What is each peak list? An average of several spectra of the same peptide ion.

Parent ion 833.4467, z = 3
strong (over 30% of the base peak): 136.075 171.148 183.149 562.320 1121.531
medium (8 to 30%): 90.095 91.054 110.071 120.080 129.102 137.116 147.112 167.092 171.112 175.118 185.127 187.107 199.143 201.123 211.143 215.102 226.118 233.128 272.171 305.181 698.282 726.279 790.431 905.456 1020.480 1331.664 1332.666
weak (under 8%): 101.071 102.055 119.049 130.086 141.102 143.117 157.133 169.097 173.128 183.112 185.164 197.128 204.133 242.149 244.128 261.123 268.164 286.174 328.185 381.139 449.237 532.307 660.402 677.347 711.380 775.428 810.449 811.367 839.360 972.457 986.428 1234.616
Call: QGVQLTAK[Label:13C(6)15N(2)]LGYPITDDLDIYTR[Label:13C(6)15N(4)], probability 0.99
Elemental formula: C99[13C]12H178N22[15N]6O36
Calculated mass: 2497.3183 Da
Explained intensity: 34%
Source protein: Outer membrane protein A (ompA, P0A910)
Residues: 96-117
Protein's organism: Escherichia coli
Peak identities:
185.127: y1
286.174: y2
449.237: y3
562.320: y4
677.347: y5
790.431: y6
905.456: y7
1020.480: y8
1121.531: y9
1234.616: y10
1331.664: y11
268.164: y2-H2O
101.071: a1
136.075: imm. Y
1332.666: y11 isotope

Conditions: The sample was sourced from Escherichia coli. Peptides were fragmented with HCD.